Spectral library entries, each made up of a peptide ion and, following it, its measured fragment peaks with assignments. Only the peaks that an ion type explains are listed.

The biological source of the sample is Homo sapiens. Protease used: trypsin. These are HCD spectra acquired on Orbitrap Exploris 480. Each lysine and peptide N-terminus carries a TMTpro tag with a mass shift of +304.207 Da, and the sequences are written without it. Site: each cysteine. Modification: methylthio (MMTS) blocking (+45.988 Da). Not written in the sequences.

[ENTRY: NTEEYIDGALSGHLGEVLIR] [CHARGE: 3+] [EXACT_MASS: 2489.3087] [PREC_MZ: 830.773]
1549.874  16 "y15"
1436.783  11 "y14"
1321.769  21 "y13"
1297.633  10 "b9"
1193.704  27 "y11"
1170.567  11 "b7 13C"
1169.557  9 "b7"
1080.617  60 "y10"
1054.534  8 "b6"
993.584  32 "y9"
941.454  75 "b5"
913.460  12 "a5"
799.503  26 "y7"
778.390  100 "b4"
750.397  17 "a4"
686.422  47 "y6"
649.348  42 "b3"
540.810  11 "y10²⁺"
520.306  9 "b2"
500.356  13 "y4"
468.785  9 "y8²⁺"
419.258  14 "b1"
399.226  9 "internal LGEV"
305.214  16 "intact tag"
288.203  12 "y2"
286.138  10 "internal IDG"
251.150  9 "internal HL"
229.119  8 "internal ID"
175.119  29 "y1"
171.113  8 "internal LG"
136.076  83 "Y immonium"
110.072  60 "H immonium"
Estimated probability: 99%

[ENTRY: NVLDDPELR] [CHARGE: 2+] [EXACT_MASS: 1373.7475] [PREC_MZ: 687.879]
958.516  3 "b6"
861.464  12 "b5"
746.440  5 "b4"
631.410  5 "b3"
629.325  7 "y5"
614.382  3 "b3-NH3"
518.325  9 "b2"
514.299  100 "y4"
497.272  8 "y4-NH3"
496.288  4 "y4-H2O"
490.330  3 "a2"
419.258  11 "b1"
340.187  4 "internal PEL"
305.215  22 "intact tag"
288.203  41 "y2"
271.177  7 "y2-NH3"
227.103  11 "internal PE"
199.108  3 "internal PE-CO"
175.119  30 "y1"
158.093  7 "y1-NH3"
Estimated probability: 99%

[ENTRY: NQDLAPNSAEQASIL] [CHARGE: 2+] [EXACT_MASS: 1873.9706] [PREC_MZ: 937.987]
1344.679  5 "b10"
1215.629  3 "b9"
1057.557  3 "b7"
846.464  100 "b5"
818.469  8 "a5"
775.427  44 "b4"
747.434  5 "a4"
662.343  45 "b3"
627.274  3 "internal PNSAEQ"
547.315  2 "b2"
499.215  11 "internal PNSAE"
419.257  5 "b1"
370.172  6 "internal APNS"
305.215  8 "intact tag"
299.135  16 "internal PNS"
283.141  3 "internal APN"
281.124  11 "internal PNS-H2O"
258.109  5 "internal EQ"
240.098  8 "internal EQ-H2O"
212.103  16 "internal PN"
201.123  3 "internal SI"
201.087  3 "internal AE"
200.103  3 "internal QA"
173.129  6 "internal SI-CO"
159.077  4 "internal SA"
Estimated probability: 99%